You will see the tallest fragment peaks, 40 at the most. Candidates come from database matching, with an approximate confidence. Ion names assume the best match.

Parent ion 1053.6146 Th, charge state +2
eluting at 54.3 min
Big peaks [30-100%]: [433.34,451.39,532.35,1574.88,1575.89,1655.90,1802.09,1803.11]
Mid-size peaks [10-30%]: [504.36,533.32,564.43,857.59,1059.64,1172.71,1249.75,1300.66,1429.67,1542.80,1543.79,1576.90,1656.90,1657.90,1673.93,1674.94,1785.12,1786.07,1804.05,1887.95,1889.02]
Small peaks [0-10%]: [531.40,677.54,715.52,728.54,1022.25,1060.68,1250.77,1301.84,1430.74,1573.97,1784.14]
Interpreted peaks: 451.39 [y1+ +K[+304.2054]] | 564.43 [y2+ +I] | 677.54 [y3+ +I] | 1249.75 [y8+] | 1574.88 [y11+ +PVE] | 1673.93 [y12+ +V] | 532.35 [b2+ +[+304.2054]-QV] | 728.54 [b4+ +PV] | 857.59 [b5+ +E] | 1059.64 [b7+ +SD] | 1172.71 [b8+ +L] | 1300.66 [b9+ +Q] | 1429.67 [b10+ +E] | 1542.80 [b11+ +I] | 1655.90 [b12+ +I] | 504.36 [a2+] | 433.34 [b1+ or y1-H2O+] | 533.32 [b2+ isotope] | 1060.68 [b7+ isotope] | 1250.77 [y8+ isotope] | 1301.84 [b9+ isotope] | 1430.74 [b10+ isotope] | 1543.79 [b11+ isotope] | 1575.89 [y11+ isotope] | 1674.94 [y12+ isotope]
Possible sequences: {"[+304.2054]-QVPVESDLQEIIK[+304.2054]": "99%"}
Formula: C80[13C]14H160N22[15N]2O29; Monoisotopic mass: 2105.2193 Da; Mass error: -2.2 ppm; Backbone bonds with an ion: 10 of 12; Residues the ladder does not order: P3-V4, S6-D7

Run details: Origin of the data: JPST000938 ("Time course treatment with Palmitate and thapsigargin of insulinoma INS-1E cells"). Biological source: Rattus rattus. Sample conditions: material: INS-1E insulinoma cells; strain: INS-1E. Protease: trypsin. Fragmentation: CID; instrument: LTQ Orbitrap Velos. Fragment m/z values are accurate only to about 0.5.